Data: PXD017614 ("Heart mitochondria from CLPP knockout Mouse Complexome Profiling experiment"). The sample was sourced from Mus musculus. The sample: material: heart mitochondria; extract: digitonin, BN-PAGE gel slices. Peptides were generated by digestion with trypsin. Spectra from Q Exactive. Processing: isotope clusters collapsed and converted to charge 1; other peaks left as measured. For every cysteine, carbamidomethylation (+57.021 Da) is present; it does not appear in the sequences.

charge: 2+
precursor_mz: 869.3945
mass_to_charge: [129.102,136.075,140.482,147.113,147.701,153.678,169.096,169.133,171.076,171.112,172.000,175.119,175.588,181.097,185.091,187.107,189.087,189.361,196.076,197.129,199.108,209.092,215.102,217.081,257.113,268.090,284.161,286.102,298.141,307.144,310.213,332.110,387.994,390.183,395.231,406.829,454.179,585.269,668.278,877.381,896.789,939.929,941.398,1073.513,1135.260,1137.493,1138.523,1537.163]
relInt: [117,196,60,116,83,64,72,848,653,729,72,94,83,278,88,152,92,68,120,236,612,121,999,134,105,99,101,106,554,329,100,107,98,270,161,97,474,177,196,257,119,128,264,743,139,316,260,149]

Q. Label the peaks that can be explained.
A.
- 147.113: y1
- 307.144: y2
- 454.179: y3
- 668.278: y5
- 215.102: b2
- 129.102: y1-18
- 390.183: y3-64
- 1073.513: y9-64
- 298.141: b3-18
- 187.107: a2
- 284.161: internal-PVS
- 395.231: internal-PTPV
- 585.269: internal-PVSWD

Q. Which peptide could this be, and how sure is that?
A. VDTSPTPVSWDVM[+15.9949]CK [0.99]

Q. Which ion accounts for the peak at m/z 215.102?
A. At m/z 215.102: b2, corresponding to the first 2 residues (VD), charge 1+.

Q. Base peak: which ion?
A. m/z 215.102 is assigned as b2, that is, the first 2 residues (VD), charge 1+.

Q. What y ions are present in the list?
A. y1, y2, y3 and y5.